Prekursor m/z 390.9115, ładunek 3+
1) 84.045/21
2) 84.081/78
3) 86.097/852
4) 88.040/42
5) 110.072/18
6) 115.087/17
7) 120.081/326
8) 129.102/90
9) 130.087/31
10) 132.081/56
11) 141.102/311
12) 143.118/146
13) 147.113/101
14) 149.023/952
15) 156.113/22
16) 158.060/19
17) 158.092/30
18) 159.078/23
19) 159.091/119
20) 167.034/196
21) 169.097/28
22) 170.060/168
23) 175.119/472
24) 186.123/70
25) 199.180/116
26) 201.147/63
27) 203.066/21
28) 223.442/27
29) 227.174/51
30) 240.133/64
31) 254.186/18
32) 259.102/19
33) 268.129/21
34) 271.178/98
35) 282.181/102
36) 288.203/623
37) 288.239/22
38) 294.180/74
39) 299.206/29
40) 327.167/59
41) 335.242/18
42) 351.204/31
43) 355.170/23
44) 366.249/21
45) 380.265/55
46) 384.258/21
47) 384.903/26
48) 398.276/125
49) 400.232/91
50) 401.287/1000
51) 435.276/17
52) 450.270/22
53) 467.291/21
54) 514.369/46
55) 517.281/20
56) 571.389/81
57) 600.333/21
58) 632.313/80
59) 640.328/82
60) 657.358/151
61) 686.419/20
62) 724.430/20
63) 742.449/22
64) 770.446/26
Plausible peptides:
- [+57.0215]-KLVSDGLIIR | fair, 80%
- K[+57.0215]LVSDGLIIR | speculative, 10%
Organism: Verticillium dahliae; Precursor neutral mass: 1169.713 Da
Ions assigned (first sequence): 175.12 (y1 +R), 288.20 (y2 +I), 401.29 (y3 +I), 201.15 (y3²⁺), 514.37 (y4 +L), 571.39 (y5 +G), 686.42 (y6 +D), 186.12 (b1 +[+57.0215]-K), 299.21 (b2 +L), 398.28 (b3 +V), 600.33 (b5 +SD), 657.36 (b6 +G), 770.45 (b7 +L), 158.09 (y1-NH3), 271.18 (y2-NH3), 384.26 (y3-NH3), 282.18 (b2-NH3), 141.10 (b2-H2O²⁺), 380.27 (b3-H2O), 467.29 (b4-H2O), 640.33 (b6-NH3), 742.45 (a7), 384.90 (p-H2O³⁺), 199.18 (LI-CO internal), 203.07 (SD internal), 227.17 (LI internal), 84.08 (immonium K-NH3), 86.10 (immonium L/I), 88.04 (immonium D)

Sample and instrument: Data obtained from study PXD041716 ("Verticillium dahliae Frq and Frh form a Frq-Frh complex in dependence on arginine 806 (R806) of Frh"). The sample was obtained from Verticillium dahliae JR2. The study tests whether the clock proteins Frq and Frh of the plant pathogenic fungus Verticillium dahliae form a complex, and whether this depends on arginine 806 of Frh. GFP pull-downs from strains expressing Frh-GFP or Frh(R806H)-GFP were compared with a wild-type control carrying free GFP, in three biological replicates. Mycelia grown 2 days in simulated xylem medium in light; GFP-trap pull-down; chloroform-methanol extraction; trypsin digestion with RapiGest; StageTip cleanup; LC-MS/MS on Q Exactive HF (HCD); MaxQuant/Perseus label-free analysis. Sample conditions: strain: JR2; material: mycelium; medium: simulated xylem medium; time: 2 days; extract: GFP pull-down eluate. The peptides result from digestion with trypsin. These spectra were measured on Q Exactive HF. Multiply charged fragments may be listed at their singly charged m/z, since the data were charge-deconvoluted.